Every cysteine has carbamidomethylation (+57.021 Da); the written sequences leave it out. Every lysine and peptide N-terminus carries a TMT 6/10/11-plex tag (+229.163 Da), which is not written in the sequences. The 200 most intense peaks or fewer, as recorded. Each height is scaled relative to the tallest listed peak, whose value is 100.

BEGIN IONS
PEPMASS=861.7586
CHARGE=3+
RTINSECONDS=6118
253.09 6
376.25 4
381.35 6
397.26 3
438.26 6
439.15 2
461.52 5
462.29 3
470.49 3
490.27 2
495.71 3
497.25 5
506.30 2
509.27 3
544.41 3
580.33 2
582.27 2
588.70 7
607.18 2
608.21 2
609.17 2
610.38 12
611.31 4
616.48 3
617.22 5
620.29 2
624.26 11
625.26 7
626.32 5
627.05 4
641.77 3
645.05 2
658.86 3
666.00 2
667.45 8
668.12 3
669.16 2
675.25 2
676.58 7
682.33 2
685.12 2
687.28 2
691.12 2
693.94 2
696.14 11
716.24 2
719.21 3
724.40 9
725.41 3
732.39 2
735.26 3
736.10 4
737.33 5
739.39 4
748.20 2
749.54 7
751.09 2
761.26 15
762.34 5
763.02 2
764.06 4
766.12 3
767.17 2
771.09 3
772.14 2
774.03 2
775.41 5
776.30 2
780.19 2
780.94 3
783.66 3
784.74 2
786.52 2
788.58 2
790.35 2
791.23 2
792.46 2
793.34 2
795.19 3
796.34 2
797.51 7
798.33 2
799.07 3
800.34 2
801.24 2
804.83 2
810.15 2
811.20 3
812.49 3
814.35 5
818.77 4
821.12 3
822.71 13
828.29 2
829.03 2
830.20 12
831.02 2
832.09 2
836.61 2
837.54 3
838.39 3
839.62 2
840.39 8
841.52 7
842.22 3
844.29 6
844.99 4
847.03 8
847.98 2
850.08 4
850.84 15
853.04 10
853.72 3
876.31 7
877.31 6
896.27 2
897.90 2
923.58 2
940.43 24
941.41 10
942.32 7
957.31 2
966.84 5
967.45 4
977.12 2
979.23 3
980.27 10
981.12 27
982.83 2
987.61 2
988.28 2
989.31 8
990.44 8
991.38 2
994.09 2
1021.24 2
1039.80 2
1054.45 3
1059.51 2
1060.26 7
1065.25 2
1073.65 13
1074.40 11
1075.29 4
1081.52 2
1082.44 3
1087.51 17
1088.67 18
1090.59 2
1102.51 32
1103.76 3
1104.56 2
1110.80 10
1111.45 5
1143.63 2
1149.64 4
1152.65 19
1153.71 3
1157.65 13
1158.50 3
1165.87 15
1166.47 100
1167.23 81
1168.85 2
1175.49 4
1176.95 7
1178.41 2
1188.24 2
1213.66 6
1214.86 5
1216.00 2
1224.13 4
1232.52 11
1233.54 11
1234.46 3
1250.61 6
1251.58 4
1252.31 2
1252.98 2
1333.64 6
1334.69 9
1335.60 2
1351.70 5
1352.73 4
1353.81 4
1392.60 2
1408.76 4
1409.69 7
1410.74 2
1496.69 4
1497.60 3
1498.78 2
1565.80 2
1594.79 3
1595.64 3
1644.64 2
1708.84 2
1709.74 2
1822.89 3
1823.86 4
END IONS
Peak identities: {"253.09": "y2", "438.26": "y4", "439.15": "y4 iso1", "497.25": "b3", "610.38": "b4", "611.31": "b4 iso1", "624.26": "y5", "667.45": "y11 2+ or b10-H2O 2+", "724.40": "b5", "725.41": "b5 iso1", "761.26": "y6", "762.34": "y6 iso1", "822.71": "y13 2+", "876.31": "y7", "940.43": "b7", "941.41": "b7 iso1", "980.27": "b15 2+", "989.31": "y8", "1073.65": "b16 2+", "1087.51": "b8", "1102.51": "b17 2+", "1166.47": "b18 2+", "1175.49": "y9", "1232.52": "y10", "1250.61": "b9", "1251.58": "b9 iso1", "1351.70": "b10", "1352.73": "b10 iso1", "1408.76": "b11", "1496.69": "y12", "1497.60": "y12 iso1", "1594.79": "b12", "1595.64": "b12 iso1", "1822.89": "b14"}
Proposed sequence: GPLINSEFYTGWLDHWGQPH (confidence 99%)
Elemental formula: C119[13C]4H168N29[15N]O32 | Theoretical neutral mass: 2582.2545 Da | Precursor error: -0.2 ppm | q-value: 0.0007 | From protein: Beta-galactosidase (GLB1, P16278) | Residues: 262-281 | Taxon: Homo sapiens | Specificity: one end was not made by the enzyme

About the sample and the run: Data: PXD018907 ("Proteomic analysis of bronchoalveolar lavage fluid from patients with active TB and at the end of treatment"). Taxonomy: Homo sapiens. Proteolytic enzyme: trypsin. The measurements used Orbitrap Fusion Lumos as the mass spectrometer and CID for fragmentation. Fragment masses are of low resolution, good to about 0.5 m/z.